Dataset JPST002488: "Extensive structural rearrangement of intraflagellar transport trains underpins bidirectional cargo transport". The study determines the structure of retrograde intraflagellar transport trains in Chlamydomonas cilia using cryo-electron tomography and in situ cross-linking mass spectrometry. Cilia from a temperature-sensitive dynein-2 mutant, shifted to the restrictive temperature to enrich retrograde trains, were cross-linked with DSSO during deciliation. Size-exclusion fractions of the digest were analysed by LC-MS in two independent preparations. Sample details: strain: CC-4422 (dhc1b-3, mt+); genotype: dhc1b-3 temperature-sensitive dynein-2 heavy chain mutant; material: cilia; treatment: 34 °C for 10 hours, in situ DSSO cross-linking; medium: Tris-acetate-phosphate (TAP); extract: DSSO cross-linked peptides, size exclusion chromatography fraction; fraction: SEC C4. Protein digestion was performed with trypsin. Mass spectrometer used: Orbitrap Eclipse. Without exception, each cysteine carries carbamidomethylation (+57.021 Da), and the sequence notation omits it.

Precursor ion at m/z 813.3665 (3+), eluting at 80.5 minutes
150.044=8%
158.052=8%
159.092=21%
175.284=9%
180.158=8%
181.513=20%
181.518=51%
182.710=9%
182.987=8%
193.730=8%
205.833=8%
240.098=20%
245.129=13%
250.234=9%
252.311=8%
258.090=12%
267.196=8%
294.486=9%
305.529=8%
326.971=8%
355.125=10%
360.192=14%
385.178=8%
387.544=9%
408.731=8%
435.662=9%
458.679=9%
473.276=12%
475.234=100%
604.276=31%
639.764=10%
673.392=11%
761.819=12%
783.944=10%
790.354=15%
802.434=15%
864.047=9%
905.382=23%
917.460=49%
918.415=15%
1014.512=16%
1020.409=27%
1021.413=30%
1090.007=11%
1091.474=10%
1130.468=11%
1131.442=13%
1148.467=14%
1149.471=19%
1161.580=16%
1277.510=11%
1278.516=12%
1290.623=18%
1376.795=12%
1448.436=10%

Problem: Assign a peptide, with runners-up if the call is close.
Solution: YPVISIEDPFEQDDWEPCAK 0.98

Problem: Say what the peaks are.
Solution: 159.09 = imm W; 245.13 = int. PF; 258.09 = int. PC; 360.19 = b3; 473.28 = b4; 475.23 = y4; 604.28 = y5; 673.39 = b6; 790.35 = y6; 802.43 = b7; 905.38 = y7; 917.46 = b8; 1014.51 = b9; 1020.41 = y8; 1021.41 = y8 iso1; 1131.44 = y9-NH3; 1148.47 = y9; 1149.47 = y9 iso1; 1161.58 = b10; 1277.51 = y10; 1278.52 = y10 iso1; 1290.62 = b11

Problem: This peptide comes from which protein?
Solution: Enolase (ENO, P31683), residues 226 to 245; it is shared, with other genes numbering 1.

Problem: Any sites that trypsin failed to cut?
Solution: None were missed.

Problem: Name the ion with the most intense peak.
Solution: The ion at m/z 475.234 is y4, corresponding to the last 4 residues (PCAK), charge 1+.

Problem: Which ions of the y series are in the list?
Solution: y4, y5, y6, y7, y8, y9 and y10.